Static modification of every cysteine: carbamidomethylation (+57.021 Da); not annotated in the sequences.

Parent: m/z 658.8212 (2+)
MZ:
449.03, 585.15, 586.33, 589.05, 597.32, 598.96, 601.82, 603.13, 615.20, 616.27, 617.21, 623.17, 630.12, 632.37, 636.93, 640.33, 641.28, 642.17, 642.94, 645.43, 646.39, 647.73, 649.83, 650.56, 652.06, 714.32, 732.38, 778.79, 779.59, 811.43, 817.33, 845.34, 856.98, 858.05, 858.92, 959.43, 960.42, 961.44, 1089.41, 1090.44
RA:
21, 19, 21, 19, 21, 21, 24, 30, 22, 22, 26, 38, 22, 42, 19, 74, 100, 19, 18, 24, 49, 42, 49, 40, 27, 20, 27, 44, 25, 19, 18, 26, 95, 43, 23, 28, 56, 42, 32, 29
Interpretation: NIDELEAELDR
Conf.: 0.99
Also possible: nothing close
Modified residues: none
Formula: C54H89N15O23
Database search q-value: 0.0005
Neutral mass: 1315.628 Da
Matched peaks: 585.15 (b5), 601.82 (y10^2), 603.13 (y5), 649.83 (prec-18^2), 650.56 (prec-17^2), 714.32 (b6), 732.38 (y6), 845.34 (y7), 1089.41 (y9)

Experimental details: Proteins were digested with trypsin. Fragmentation by CID. Low-resolution MS/MS; allow 0.5 m/z on fragment masses.